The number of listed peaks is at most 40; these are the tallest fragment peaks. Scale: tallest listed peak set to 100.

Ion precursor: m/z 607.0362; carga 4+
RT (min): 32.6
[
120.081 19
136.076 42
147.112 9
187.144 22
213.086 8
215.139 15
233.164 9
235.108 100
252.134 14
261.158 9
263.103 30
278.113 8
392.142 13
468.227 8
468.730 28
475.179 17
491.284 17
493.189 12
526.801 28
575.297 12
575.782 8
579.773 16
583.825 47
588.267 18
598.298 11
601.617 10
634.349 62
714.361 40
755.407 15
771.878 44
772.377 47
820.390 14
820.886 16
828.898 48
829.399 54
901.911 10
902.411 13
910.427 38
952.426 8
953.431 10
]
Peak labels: imm(F) 120.08, imm(Y) 136.08, y1 147.11, internal-TL-CO 187.14, internal-TL 215.14, a2 235.11, b2 263.10, internal-YN 278.11, b3 392.14, b4-H2O 475.18, y9^2 491.28, b4 493.19, y10^2 526.80, y11^2 583.83, b5-H2O 588.27, y12^2 634.35, y13^2 714.36, y14^2 771.88, y14^2+i 772.38, y15-NH3^2 820.39, y15-NH3^2+i 820.89, y15^2 828.90, y15^2+i 829.40, y16-NH3^2 901.91, y16-NH3^2+i 902.41, y16^2 910.43
Putative IDs:
1. DFETLYNDC[Carbamidomethyl]TNASSRPGRPPK	99%
Error: +1.2 ppm
Intensity explained: 82%
Residues whose order the peaks leave open: D1-F2, S13-P20

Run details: Sample conditions: run type: standard. Note that fragmentation was by HCD. Source: synthetic peptides.